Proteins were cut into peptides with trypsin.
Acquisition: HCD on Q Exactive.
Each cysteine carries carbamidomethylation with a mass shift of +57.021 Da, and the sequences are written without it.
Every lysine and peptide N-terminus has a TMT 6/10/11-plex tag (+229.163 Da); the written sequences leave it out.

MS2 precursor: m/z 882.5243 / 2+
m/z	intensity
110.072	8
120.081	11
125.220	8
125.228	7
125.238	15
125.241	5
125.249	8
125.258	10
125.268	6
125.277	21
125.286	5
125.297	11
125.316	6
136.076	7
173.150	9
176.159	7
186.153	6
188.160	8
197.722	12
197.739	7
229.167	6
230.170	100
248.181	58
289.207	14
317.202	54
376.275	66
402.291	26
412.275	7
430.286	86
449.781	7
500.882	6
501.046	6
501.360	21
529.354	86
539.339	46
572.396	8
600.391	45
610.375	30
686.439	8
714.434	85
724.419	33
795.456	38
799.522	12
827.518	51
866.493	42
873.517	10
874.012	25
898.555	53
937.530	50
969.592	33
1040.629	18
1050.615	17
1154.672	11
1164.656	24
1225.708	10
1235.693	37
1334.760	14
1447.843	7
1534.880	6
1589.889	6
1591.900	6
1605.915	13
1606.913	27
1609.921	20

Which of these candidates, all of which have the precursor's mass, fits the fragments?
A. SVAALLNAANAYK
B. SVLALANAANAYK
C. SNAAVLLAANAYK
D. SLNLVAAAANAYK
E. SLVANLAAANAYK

E, sequence SLVANLAAANAYK. Matched b and y fragment ions: 13 for A, 17 for B, 13 for C, 17 for D and 23 for E.

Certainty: confident, 99%
Explained peaks: immonium Y = 136.076, tag ion = 230.170, a1+ = 289.207, b1+ = 317.202, y1+ = 376.275, a2+ = 402.291, b2-H2O+ = 412.275, b2+ = 430.286, a3+ = 501.360, b3+ = 529.354, y2+ = 539.339, a4+ = 572.396, b4+ = 600.391, y3+ = 610.375, a5+ = 686.439, b5+ = 714.434, y4+ = 724.419, y5+ = 795.456, a6+ = 799.522, b6+ = 827.518, y6+ = 866.493, precursor-H2O++ = 873.517, precursor-NH3++ = 874.012, b7+ = 898.555, y7+ = 937.530, b8+ = 969.592, b9+ = 1040.629, y8+ = 1050.615, b10+ = 1154.672, y9+ = 1164.656, b11+ = 1225.708, y10+ = 1235.693, y11+ = 1334.760, y12+ = 1447.843